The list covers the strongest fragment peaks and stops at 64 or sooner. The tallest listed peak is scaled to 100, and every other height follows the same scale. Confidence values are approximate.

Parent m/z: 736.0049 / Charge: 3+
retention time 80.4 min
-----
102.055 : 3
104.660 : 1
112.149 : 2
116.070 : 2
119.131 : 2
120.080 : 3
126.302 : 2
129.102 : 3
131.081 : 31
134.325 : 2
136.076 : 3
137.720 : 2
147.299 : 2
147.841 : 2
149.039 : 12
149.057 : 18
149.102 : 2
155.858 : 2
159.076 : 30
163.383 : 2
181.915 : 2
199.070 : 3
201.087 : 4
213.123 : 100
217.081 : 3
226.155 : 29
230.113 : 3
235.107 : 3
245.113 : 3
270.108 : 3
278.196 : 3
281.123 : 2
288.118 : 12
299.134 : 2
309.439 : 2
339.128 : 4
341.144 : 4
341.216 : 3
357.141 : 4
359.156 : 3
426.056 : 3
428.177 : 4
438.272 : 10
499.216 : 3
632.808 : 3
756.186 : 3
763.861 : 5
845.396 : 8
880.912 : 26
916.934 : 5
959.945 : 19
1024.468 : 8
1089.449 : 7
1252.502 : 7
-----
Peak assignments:
- y1, 116.070
- y2, 213.123
- y3, 341.216
- y4, 438.272
- y11++, 632.808
- y13++, 763.861
- y14++, 845.396
- y15++, 880.912
- y17++, 959.945
- y18++, 1024.468
- b2, 159.076
- b3, 288.118
- b3-H2O, 270.108
- b4-H2O, 357.141
- b5-H2O, 428.177
- b6-H2O, 499.216
- a2, 131.081
- internal ES-H2O, 199.070
- internal AE, 201.087
- internal ES, 217.081
- internal PK, 226.155
- internal SAA, 230.113
- internal AY, 235.107
- internal AESA, 359.156
- imm. E, 102.055
- imm. F, 120.080
- imm. Y, 136.076
Likeliest peptide: SAESAAYFDYKDESGFPKPP
Estimated probability: 99%
Formula: C101H140N22O34
Theoretical neutral mass: 2204.9902 Da
Share of listed intensity explained: 77%
Cleavages seen: 10 of 19
Protein match: NEDD4 family-interacting protein 1 (NDFIP1, Q9BT67)
Location: 46-65
Residues the ladder does not order: S1-A2, S4-A5, F8-D9, Y10-F16

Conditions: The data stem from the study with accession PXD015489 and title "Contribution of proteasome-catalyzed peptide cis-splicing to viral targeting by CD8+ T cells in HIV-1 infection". Organism: Homo sapiens. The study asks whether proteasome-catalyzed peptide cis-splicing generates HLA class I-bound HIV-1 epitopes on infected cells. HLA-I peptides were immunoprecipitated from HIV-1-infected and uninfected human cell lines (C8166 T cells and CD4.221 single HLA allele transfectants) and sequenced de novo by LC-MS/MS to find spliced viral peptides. No enzymatic digestion preceded the measurement of these peptides. The data come from Orbitrap Fusion Lumos.